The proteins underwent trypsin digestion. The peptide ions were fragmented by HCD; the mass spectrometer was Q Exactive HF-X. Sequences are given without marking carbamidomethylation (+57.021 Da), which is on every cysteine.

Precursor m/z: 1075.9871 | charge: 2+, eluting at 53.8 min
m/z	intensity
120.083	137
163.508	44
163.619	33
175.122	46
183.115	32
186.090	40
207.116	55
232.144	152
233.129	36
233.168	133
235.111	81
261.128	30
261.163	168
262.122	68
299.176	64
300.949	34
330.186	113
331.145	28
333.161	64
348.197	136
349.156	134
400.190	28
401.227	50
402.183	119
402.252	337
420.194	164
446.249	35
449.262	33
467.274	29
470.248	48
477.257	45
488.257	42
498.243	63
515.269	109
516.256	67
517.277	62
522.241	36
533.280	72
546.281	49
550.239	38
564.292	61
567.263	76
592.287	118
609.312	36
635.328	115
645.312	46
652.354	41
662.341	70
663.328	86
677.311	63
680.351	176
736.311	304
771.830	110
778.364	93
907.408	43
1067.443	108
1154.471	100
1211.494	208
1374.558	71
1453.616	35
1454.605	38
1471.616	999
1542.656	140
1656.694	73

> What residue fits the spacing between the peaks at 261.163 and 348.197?
The observed gap, 87.034, agrees with the residue mass of serine (S), 87.032.

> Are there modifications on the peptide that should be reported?
None.

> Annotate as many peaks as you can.
120.083 (imm. F) | 175.122 (y1) | 186.090 (internal NA) | 207.116 (internal FS-CO) | 232.144 (y2) | 233.168 (a2) | 235.111 (internal FS) | 261.128 (internal PY) | 261.163 (b2) | 262.122 (internal FN) | 330.186 (b3-H2O) | 331.145 (internal SFN-H2O) | 333.161 (internal FNA) | 348.197 (b3) | 349.156 (internal SFN) | 402.252 (y4) | 420.194 (internal SFNA) | 477.257 (b4-H2O) | 517.277 (y5) | 592.287 (b5-NH3) | 609.312 (b5) | 652.354 (a6) | 662.341 (b6-H2O) | 663.328 (b6-NH3) | 677.311 (y6) | 680.351 (b6) | 736.311 (y13(2+)) | 771.830 (y14(2+)) | 778.364 (y7) | 907.408 (y8) | 1067.443 (y9) | 1154.471 (y10) | 1211.494 (y11) | 1374.558 (y12) | 1453.616 (y13-H2O) | 1471.616 (y13) | 1542.656 (y14) | 1656.694 (y15)

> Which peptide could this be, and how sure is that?
LFSFNAPYGSCETCDGLGR
Assignment confidence: confident, 99%

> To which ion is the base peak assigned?
The peak at m/z 1471.616 is y13: the last 13 residues (PYGSCETCDGLGR), charge 1+.

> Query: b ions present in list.
b2, b3, b5 and b6.

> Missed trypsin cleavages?
None present.